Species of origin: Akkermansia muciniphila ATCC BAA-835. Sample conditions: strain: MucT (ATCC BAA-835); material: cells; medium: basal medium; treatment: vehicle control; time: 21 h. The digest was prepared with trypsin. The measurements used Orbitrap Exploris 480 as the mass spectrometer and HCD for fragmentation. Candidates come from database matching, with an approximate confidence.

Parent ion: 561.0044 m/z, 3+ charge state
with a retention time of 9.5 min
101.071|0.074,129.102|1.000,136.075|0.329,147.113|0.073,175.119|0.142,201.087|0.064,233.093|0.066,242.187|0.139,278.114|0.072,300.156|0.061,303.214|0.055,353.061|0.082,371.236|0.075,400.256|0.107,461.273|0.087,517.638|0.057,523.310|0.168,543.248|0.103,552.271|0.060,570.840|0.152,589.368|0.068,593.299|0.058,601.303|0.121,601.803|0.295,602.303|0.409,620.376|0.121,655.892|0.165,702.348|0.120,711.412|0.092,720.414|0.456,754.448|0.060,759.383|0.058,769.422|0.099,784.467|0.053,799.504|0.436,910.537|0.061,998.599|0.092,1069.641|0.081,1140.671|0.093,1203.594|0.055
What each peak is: 147.113 [y1], 461.273 [y4], 589.368 [y5], 799.504 [y7], 400.256 [y7^2+], 998.599 [y9], 1069.641 [y10], 1140.671 [y11], 570.840 [y11^2+], 620.376 [y12^2+], 655.892 [y13^2+], 720.414 [y14^2+], 784.467 [y15^2+], 523.310 [y15^3+], 242.187 [b2], 754.448 [b8], 129.102 [y1-18], 910.537 [y8-17], 711.412 [y14-18^2+], 300.156 [int EAV], 101.071 [imm(Q)]
Proposed sequence: LKEAVAAAQPLKGKEK - 99%
Calculated monoisotopic mass: 1679.9934 Da; Precursor mass error: -1.2 ppm; Intensity explained: 61%; Bonds covered: 12 of 15; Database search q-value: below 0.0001; Protein match: Thioredoxin domain (Amuc_1841, B2UN47); Residues: 153-168; Order not shown by the fragments: P10-L11, G13-E15